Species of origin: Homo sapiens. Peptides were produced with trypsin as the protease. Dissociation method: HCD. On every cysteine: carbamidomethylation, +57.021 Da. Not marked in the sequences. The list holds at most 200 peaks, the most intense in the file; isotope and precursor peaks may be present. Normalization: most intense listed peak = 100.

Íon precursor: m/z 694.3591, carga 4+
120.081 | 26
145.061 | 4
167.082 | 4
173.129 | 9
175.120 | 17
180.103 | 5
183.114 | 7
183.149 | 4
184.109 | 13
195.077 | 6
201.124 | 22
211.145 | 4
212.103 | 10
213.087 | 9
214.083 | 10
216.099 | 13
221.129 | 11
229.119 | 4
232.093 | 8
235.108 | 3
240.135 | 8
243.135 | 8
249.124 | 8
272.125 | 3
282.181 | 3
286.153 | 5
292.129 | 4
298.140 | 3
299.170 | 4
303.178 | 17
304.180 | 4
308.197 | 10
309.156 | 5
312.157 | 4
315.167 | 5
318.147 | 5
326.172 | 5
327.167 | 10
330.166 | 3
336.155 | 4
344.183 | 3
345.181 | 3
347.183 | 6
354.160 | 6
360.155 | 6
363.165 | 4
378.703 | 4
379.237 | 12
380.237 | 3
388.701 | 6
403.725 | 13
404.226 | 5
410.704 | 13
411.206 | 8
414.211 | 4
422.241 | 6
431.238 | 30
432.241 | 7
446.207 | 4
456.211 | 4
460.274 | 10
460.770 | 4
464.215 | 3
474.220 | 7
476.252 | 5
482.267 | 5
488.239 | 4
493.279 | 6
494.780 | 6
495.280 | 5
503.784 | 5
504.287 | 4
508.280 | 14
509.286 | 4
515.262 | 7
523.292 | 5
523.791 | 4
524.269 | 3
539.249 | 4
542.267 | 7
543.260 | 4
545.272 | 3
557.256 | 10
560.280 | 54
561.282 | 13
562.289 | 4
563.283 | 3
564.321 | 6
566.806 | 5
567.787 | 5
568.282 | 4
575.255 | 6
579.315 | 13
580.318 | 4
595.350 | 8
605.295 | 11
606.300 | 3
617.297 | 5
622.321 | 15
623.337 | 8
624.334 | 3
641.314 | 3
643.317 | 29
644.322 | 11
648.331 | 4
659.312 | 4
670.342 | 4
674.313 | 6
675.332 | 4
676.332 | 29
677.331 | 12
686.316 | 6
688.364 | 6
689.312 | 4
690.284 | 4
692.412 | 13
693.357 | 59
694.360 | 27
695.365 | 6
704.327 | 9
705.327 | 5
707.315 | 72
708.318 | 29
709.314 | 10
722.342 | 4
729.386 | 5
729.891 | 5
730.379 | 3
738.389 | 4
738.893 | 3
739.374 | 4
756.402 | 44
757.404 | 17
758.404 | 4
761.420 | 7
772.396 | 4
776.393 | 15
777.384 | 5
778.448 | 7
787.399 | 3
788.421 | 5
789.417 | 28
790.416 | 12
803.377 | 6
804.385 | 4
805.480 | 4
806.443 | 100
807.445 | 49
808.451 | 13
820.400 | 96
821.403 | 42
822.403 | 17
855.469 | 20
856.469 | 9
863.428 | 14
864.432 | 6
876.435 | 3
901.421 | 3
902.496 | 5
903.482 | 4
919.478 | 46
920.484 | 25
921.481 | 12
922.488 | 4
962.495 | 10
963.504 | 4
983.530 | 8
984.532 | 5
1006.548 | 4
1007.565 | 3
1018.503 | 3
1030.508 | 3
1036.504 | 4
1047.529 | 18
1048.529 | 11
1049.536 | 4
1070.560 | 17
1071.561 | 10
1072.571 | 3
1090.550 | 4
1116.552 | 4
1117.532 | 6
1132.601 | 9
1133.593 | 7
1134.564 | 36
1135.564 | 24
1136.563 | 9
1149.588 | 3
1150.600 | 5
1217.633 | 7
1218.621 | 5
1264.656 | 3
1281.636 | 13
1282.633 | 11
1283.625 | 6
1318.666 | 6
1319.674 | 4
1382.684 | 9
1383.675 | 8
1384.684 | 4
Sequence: NPPLAEALLSGSLETFSQVLM[Oxidation]EQQR (prob. 0.99)
Chemical formula: C120H196N32O41S; Calculated monoisotopic mass: 2773.3956 Da; Precursor mass error: +4.2 ppm; Share of listed intensity explained: 71%; Cleavages seen: 16 of 24; Protein's organism: Homo sapiens; Measured neutral mass: 2773.407 Da; Residues the ladder does not order: N1-P2, A7-L8, L9-E14, Q18-V19
Interpreted peaks: y1 175.120; y2 303.178; y3 431.238; y4 560.280; y5 707.315; y5²⁺ 354.160; y6 820.400; y6²⁺ 410.704; y8 1047.529; y8²⁺ 524.269; y9 1134.564; y9²⁺ 567.787; y10 1281.636; y10²⁺ 641.314; y11 1382.684; b2 212.103; b3 309.156; b4 422.241; b5 493.279; b6 622.321; b8 806.443; y2-NH3 286.153; y3-NH3 414.211; y4-H2O 542.267; y5-CH4SO 643.317; y5-H2O 689.312; y5-NH3 690.284; y6-CH4SO 756.402; y6-NH3 803.377; y6-CH4SO²⁺ 378.703; y7-CH4SO 855.469; y8-CH4SO 983.530; y8-NH3 1030.508; y8-H2O²⁺ 515.262; y9-CH4SO 1070.560; y9-H2O 1116.552; y9-NH3 1117.532; y10-CH4SO 1217.633; b2-NH3 195.077; b3-NH3 292.129; b5-NH3 476.252; b6-NH3 605.295; b7-NH3 676.332; b8-NH3 789.417; b9-NH3 902.496; b12-H2O 1132.601; a2 184.109; a8 778.448; parent⁴⁺ 694.360; internal SG 145.061; internal LS-CO 173.129; internal LS-H2O 183.114; internal PL-CO 183.149; internal LS 201.124; internal PL 211.145; internal SGS-H2O 214.083; internal SQ 216.099; internal TF-CO 221.129; internal SGS 232.093; internal FS 235.108; internal LE 243.135; internal TF 249.124; internal AEA 272.125; internal PLA 282.181; internal PPL 308.197; internal SLE-H2O 312.157; internal SQV 315.167; internal TFS-H2O 318.147; internal LET-H2O 326.172; internal SLE 330.166; internal TFS 336.155; internal LET 344.183; internal FSQ 363.165; internal PPLA 379.237; internal TFSQ 464.215; internal PPLAE 508.280; internal PPLAEA 579.315; internal PLAEAL 595.350; Imm-F 120.081; y2 M+1 304.180; internal PPLA M+1 380.237; y6²⁺ M+1 411.206; y3 M+1 432.241; internal PPLAE M+1 509.286; y4 M+1 561.282; y4 M+2 562.289; internal PPLAEA M+1 580.318; b6-NH3 M+1 606.300; y5-CH4SO M+1 644.322; b7-NH3 M+1 677.331; y5 M+1 708.318; y6-CH4SO M+1 757.404; y6-CH4SO M+2 758.404; b8-NH3 M+1 790.416; y6-NH3 M+1 804.385; b8 M+1 807.445; b8 M+2 808.451; y6 M+1 821.403; y6 M+2 822.403; y7-CH4SO M+1 856.469; y8-CH4SO M+1 984.532; y8 M+1 1048.529; y8 M+2 1049.536; y9-CH4SO M+1 1071.561; y9-CH4SO M+2 1072.571; y9 M+1 1135.564; y9 M+2 1136.563; y10 M+1 1282.633; y10 M+2 1283.625; y11 M+1 1383.675; y11 M+2 1384.684
Probably co-isolated: DLSEVTFSLQVSPDFELR (3+, m/z 694.69): b2 229.119; y6 776.393; y7 863.428; y8 962.495; y9 1090.550